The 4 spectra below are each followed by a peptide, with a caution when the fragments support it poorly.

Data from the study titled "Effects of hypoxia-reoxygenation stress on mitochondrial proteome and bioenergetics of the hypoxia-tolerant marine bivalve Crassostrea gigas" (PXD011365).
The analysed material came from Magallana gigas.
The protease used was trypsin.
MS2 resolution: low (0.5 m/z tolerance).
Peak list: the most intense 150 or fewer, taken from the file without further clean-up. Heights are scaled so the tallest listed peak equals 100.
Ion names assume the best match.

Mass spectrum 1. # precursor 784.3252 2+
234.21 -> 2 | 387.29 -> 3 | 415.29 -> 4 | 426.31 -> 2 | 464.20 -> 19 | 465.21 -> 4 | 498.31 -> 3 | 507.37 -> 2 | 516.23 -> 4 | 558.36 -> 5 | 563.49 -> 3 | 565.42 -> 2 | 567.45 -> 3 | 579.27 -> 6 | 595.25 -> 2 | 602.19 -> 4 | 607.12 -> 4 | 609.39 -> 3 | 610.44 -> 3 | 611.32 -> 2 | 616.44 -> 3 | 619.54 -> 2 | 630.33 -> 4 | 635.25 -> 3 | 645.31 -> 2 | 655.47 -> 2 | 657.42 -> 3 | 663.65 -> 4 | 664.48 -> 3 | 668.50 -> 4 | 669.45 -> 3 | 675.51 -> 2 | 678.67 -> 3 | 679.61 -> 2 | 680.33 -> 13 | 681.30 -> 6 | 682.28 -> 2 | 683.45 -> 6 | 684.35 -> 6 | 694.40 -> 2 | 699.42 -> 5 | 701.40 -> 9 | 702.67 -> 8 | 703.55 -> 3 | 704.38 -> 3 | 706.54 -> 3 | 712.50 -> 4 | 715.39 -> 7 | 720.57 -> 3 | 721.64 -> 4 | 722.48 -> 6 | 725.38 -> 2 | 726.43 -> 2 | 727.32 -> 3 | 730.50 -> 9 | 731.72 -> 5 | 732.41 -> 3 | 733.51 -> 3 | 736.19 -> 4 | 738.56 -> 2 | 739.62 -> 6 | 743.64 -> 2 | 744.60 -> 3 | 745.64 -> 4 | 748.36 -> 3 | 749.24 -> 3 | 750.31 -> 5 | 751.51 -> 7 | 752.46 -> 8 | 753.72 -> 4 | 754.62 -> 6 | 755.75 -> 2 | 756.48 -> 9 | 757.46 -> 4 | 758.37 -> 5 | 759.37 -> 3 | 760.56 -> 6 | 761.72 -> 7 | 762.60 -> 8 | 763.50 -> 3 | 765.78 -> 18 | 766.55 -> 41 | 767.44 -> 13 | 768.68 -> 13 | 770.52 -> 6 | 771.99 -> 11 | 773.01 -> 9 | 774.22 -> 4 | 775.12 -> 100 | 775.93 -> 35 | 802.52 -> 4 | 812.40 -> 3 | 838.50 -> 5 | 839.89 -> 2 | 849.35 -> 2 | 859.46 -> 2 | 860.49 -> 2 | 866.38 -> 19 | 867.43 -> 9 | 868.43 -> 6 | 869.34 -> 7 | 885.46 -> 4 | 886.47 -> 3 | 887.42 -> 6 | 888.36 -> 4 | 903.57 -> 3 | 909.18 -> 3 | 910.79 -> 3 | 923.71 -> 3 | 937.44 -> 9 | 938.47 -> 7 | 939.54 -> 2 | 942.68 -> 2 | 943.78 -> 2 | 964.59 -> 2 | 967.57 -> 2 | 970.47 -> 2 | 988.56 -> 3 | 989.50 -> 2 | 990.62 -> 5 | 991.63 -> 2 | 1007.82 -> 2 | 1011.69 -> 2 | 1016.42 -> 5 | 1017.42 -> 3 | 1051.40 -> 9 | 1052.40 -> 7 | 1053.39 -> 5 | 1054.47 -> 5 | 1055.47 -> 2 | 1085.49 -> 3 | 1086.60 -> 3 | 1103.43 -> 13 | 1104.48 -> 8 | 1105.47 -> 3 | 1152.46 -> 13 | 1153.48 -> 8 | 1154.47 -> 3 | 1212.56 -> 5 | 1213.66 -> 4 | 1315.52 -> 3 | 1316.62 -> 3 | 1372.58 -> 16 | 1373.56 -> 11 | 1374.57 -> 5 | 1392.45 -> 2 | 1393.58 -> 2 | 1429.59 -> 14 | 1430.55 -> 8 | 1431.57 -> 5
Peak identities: y3 = 464.20 | y4 = 579.27 | y5 = 680.33 | y6 = 866.38 | y7 = 937.44 | y8 = 1051.40 | y9 = 1152.46 | y10 = 1315.52 | y11 = 1372.58 | y12 = 1429.59 | b5 = 516.23 | b6 = 630.33 | b7 = 701.40 | b8 = 887.42 | b10 = 1103.43 | b12 = 1392.45 | y6-NH3 = 849.35 | b3-H2O = 234.21 | b5-H2O = 498.31 | b8-H2O = 869.34 | b9-H2O = 970.47 | b10-H2O = 1085.49 | p-H2O++ = 775.12 | y3 13C = 465.21 | y5 13C = 681.30 | y6 13C = 867.43 | b8 13C = 888.36 | y7 13C = 938.47 | y8 13C = 1052.40 | b10 13C = 1104.48 | y9 13C = 1153.48 | y10 13C = 1316.62 | y11 13C = 1373.56 | b12 13C = 1393.58 | y12 13C = 1430.55
First choice: HGGYTNAWTDC[+57.0215]ER isolated at M+1 [firm, 99%]

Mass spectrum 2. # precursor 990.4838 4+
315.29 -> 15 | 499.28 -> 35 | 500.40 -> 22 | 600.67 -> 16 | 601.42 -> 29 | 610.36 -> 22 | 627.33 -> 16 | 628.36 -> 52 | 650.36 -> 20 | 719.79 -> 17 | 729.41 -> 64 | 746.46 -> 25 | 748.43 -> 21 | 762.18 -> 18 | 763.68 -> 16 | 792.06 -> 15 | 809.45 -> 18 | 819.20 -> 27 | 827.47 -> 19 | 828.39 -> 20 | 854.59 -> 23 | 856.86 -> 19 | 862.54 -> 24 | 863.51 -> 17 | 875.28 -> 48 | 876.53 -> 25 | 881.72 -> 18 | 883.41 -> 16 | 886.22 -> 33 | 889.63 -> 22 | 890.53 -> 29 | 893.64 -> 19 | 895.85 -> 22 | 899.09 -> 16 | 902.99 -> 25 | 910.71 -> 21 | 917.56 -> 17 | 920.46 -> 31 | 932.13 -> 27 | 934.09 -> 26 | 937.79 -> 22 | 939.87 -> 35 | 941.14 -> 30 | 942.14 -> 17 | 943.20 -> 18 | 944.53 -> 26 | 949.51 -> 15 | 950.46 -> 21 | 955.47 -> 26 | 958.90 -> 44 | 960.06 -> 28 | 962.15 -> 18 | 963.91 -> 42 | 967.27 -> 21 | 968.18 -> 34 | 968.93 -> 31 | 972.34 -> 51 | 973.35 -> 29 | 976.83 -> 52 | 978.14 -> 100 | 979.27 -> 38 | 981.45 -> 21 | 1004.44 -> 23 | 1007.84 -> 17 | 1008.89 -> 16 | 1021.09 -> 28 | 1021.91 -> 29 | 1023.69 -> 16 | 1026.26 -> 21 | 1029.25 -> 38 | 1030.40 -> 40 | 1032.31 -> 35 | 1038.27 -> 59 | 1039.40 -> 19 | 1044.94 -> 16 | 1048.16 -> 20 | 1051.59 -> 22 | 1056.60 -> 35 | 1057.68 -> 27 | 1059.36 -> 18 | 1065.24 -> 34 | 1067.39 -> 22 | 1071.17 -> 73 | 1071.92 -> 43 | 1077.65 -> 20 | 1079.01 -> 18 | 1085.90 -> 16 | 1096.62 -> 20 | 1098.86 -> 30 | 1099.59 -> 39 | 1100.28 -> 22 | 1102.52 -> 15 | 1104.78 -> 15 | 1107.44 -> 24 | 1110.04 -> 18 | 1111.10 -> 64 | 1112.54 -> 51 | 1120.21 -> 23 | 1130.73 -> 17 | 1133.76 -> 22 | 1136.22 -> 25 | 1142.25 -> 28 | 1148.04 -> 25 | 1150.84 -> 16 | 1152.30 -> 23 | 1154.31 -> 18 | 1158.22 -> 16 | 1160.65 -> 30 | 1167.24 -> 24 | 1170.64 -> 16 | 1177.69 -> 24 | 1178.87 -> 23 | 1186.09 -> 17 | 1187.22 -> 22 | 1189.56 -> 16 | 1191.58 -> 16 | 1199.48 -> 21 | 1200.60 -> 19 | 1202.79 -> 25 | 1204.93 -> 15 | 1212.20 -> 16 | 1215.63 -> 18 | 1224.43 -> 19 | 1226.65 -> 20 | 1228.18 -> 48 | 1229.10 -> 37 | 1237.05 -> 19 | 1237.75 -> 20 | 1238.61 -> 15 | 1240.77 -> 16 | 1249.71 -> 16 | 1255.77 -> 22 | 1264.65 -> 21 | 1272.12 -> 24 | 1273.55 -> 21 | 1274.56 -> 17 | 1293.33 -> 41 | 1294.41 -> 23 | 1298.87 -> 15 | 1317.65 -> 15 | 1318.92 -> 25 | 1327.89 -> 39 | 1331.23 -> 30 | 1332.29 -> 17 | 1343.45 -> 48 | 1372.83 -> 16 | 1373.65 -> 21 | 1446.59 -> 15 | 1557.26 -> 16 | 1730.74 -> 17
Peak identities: no assignments
First choice: unassigned

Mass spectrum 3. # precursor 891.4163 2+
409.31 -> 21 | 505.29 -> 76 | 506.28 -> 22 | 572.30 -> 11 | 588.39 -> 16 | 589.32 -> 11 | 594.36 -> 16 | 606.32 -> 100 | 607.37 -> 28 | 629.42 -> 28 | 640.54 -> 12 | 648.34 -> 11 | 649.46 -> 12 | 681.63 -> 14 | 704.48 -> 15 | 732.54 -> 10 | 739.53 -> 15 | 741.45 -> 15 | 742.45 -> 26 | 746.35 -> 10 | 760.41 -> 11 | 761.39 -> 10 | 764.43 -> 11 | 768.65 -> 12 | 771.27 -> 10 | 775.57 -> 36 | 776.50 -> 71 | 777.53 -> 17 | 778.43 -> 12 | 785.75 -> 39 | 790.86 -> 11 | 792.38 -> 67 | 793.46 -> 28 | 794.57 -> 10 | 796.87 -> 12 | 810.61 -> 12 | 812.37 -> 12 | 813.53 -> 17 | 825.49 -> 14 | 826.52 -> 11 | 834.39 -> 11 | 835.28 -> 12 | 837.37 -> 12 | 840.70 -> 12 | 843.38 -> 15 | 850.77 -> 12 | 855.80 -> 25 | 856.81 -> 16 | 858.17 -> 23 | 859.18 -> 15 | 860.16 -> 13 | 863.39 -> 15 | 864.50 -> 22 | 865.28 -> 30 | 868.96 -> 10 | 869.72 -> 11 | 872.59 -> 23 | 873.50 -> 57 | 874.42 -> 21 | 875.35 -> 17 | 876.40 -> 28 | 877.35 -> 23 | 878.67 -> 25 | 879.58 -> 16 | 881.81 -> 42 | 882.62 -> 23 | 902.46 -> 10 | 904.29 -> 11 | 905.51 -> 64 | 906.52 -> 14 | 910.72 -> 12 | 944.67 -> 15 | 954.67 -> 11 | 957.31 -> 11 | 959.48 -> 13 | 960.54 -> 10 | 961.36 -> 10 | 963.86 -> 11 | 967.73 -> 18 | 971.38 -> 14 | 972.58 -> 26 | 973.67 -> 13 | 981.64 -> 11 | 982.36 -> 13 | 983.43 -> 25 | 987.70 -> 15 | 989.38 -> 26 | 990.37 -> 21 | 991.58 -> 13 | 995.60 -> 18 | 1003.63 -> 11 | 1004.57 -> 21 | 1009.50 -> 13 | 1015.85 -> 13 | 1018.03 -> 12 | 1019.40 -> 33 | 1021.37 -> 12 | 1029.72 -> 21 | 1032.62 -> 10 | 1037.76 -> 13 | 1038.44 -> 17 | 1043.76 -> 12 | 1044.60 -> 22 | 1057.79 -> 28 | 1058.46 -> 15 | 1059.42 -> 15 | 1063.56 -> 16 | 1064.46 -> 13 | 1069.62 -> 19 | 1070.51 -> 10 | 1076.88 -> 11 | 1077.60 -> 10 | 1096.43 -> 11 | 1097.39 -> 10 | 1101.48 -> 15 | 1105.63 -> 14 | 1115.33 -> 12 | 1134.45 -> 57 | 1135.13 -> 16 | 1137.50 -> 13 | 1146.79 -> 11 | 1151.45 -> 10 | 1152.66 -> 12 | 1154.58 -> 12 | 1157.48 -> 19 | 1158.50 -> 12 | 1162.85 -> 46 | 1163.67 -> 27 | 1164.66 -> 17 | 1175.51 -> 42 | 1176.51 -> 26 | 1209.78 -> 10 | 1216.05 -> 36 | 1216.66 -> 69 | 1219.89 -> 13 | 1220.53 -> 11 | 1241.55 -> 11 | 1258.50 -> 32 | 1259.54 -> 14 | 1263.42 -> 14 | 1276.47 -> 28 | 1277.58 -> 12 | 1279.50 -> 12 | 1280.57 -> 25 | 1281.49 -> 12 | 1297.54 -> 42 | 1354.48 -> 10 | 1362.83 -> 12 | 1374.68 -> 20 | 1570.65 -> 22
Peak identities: y4 = 505.29 | y5 = 606.32 | y6 = 792.38 | y7 = 905.51 | y8 = 1004.57 | b8 = 876.40 | b9 = 989.38 | b10 = 1175.51 | b11 = 1276.47 | b9-H2O = 971.38 | b10-H2O = 1157.48 | b11-H2O = 1258.50 | p-H2O++ = 881.81 | y4 13C = 506.28 | y5 13C = 607.37 | y6 13C = 793.46 | y7 13C = 906.52 | b9 13C = 990.37 | b10-H2O 13C = 1158.50 | b10 13C = 1176.51 | b11-H2O 13C = 1259.54 | b11 13C = 1277.58
First choice: LDGDTDC[+57.0215]VLWTPFNK isolated at M+1 [firm, 99%]

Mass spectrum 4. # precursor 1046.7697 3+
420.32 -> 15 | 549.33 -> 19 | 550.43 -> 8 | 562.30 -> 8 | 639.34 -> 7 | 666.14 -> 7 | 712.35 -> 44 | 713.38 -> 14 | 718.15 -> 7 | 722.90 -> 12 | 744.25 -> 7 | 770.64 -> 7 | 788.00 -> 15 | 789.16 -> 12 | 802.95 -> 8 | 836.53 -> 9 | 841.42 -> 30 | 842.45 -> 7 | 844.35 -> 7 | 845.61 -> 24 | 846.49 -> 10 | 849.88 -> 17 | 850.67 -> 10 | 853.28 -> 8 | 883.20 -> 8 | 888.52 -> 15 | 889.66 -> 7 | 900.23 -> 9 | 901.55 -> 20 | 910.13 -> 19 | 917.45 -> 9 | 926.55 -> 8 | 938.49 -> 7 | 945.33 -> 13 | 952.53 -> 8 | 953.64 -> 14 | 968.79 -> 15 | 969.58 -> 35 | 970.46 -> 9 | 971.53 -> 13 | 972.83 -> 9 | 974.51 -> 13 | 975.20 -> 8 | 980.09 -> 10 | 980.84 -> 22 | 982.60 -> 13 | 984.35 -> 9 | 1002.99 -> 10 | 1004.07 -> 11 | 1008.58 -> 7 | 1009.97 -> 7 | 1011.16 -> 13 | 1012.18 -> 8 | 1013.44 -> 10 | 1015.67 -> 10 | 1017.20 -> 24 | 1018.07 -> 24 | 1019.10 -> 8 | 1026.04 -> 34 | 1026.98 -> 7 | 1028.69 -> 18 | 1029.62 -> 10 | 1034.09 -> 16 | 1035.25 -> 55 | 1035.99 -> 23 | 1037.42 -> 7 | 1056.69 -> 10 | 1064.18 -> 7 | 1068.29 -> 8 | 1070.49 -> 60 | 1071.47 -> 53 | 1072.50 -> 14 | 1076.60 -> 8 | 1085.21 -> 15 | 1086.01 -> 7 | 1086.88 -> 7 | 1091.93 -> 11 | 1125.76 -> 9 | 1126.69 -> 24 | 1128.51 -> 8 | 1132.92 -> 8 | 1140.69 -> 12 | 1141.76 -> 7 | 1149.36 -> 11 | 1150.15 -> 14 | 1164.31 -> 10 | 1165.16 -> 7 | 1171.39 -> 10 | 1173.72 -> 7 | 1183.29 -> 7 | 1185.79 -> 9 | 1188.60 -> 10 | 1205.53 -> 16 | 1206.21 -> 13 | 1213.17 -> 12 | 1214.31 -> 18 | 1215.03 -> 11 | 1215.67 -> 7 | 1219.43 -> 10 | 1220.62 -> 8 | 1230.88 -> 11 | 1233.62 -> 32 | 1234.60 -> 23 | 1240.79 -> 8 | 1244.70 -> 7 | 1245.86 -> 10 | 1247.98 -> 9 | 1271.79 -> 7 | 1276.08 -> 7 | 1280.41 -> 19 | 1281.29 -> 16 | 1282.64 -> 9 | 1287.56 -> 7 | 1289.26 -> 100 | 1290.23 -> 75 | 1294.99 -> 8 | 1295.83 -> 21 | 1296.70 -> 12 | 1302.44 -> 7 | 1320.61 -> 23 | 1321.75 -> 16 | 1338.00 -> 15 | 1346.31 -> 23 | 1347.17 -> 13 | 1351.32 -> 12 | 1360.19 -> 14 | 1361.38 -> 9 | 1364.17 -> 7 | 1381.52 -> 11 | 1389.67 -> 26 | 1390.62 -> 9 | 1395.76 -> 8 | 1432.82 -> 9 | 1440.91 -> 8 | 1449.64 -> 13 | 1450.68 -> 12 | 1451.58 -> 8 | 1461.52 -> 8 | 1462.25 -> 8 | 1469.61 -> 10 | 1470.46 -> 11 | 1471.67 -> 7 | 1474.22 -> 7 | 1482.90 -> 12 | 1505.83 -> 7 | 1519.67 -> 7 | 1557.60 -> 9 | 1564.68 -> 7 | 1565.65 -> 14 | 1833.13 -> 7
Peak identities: y3 = 420.32 | y4 = 549.33 | y5 = 712.35 | y6 = 841.42 | y7 = 969.58 | y8 = 1070.49 | y9 = 1233.62 | y10 = 1320.61 | y11 = 1449.64 | y12 = 1564.68 | y19++ = 1240.79 | y20++ = 1289.26 | y21++ = 1346.31 | y22++ = 1389.67 | y23++ = 1469.61 | b5 = 562.30 | b10 = 1188.60 | b13++ = 788.00 | b14++ = 845.61 | b15++ = 910.13 | b16++ = 953.64 | b17++ = 1035.25 | b20++ = 1214.31 | b21++ = 1295.83 | b22++ = 1360.19 | b23++ = 1395.76 | b24++ = 1482.90 | y9-H2O = 1215.67 | b14-H2O++ = 836.53 | b17-H2O++ = 1026.04 | b18-H2O++ = 1076.60 | b19-H2O++ = 1140.69 | y4 13C = 550.43 | y5 13C = 713.38 | y6 13C = 842.45 | y7 13C = 970.46 | y9 13C = 1234.60 | y10 13C = 1321.75 | y11 13C = 1450.68
First choice: LSC[+57.0215]SNPNDYHC[+57.0215]LLDESYTQEYEAC[+71.0371]R [fair, 70%]